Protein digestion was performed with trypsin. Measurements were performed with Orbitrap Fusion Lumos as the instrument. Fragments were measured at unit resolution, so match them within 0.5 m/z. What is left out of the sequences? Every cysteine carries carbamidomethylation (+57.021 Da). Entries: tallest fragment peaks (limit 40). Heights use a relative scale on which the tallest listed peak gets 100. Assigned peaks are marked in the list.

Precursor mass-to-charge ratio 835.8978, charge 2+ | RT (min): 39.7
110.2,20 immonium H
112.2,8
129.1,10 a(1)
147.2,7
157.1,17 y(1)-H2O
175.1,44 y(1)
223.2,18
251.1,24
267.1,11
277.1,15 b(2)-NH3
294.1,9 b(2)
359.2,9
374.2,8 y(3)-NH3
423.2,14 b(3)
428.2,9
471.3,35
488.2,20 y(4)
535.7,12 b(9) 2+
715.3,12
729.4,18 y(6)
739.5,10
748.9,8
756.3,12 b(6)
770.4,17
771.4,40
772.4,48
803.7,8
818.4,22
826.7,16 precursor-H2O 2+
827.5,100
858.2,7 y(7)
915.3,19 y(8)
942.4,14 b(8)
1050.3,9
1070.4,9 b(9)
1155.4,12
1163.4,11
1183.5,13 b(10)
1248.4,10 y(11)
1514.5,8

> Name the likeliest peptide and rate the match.
RHEFGEGEQLPSER - 0.99

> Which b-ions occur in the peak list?
b2, b3, b6, b8, b9 and b10.

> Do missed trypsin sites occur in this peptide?
The peptide has 1, after R1.

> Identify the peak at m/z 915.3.
The signal at m/z 915.3 corresponds to y(8), namely the last 8 residues (GEQLPSER), charge 1+.